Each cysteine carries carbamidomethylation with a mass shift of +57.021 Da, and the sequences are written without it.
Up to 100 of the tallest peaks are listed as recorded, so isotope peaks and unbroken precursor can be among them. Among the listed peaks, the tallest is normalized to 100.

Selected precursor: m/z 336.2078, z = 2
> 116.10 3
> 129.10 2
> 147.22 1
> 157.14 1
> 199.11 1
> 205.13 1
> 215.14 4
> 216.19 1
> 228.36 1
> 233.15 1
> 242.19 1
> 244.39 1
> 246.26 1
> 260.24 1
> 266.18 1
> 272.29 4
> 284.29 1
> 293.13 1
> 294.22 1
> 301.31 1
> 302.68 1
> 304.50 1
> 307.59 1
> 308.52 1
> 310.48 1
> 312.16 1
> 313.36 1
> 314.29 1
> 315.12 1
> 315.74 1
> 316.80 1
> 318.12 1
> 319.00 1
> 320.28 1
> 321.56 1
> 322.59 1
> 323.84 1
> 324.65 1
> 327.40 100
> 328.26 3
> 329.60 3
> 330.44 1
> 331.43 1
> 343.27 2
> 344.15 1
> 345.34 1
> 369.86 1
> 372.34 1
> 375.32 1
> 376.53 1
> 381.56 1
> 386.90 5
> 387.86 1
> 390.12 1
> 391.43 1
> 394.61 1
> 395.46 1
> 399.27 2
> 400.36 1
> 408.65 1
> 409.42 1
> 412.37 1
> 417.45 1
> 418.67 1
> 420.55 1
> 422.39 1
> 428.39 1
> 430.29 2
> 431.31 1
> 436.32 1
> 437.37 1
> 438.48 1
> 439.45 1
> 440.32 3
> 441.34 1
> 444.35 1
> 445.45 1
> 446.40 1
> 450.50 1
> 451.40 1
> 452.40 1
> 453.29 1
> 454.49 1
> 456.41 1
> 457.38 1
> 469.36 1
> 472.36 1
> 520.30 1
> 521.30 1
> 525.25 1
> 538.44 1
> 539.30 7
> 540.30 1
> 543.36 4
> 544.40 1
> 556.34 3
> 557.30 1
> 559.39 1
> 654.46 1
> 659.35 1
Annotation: y3 343.27, y4 430.29, y5 543.36, y5++ 272.29, precursor-H2O++ 327.40, y4 isotope 431.31, y5 isotope 544.40
Sequence: GALSVPK
Reliability: likely
Also possible: nothing close

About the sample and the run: Sample origin: Magallana gigas. Sample details: material: gill mitochondria; extract: phosphoprotein-enriched mitochondrial proteins. Digestion of the proteins employed trypsin. Fragment masses are of low resolution, good to about 0.5 m/z.